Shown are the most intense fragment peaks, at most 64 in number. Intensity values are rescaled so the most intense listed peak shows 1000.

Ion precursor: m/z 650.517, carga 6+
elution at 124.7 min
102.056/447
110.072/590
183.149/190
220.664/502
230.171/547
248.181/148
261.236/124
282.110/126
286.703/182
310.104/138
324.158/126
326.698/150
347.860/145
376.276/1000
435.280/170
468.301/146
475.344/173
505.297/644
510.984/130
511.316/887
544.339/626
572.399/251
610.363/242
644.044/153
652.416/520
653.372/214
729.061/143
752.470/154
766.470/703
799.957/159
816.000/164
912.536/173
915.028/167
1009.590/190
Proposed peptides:
- (tmt)-K(tmt)K(tmt)TEEVEVES(ph)EEDPILEHPPENPVK(tmt) 0.90
Molecular formula: C158[13C]16H282N35[15N]4O58P
Calculated mass: 3897.0472 Da
Bonds covered: 10 of 24
Precursor neutral mass: 3897.058 Da
Order not fixed by the main ion series: K1-E5, E9-D13, P14-H18, P20-N22
Assigned peaks: {"y1": 376.276, "b7(3+)": 511.316, "b7(2+)": 766.470, "y7(2+)": 505.297, "b8(3+)": 544.339, "imm H": 110.072, "tag ion": 230.171, "b5(2+)": 652.416, "imm E": 102.056, "y3": 572.399, "y7": 1009.590, "y3(2+)": 286.703, "y6": 912.536, "y2": 475.344, "b5(3+)": 435.280, "b10-H3PO4(2+)": 915.028, "b8(2+)": 816.000, "y12(2+)": 799.957, "b6(3+)": 468.301, "internal PPE": 324.158}

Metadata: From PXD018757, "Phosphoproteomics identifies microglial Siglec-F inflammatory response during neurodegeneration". The sample is from Mus musculus. Sample conditions: method: TMT labelled, phosphopeptide enrichment, LC-MS/MS. Proteolysis: trypsin. Fragmentation by HCD.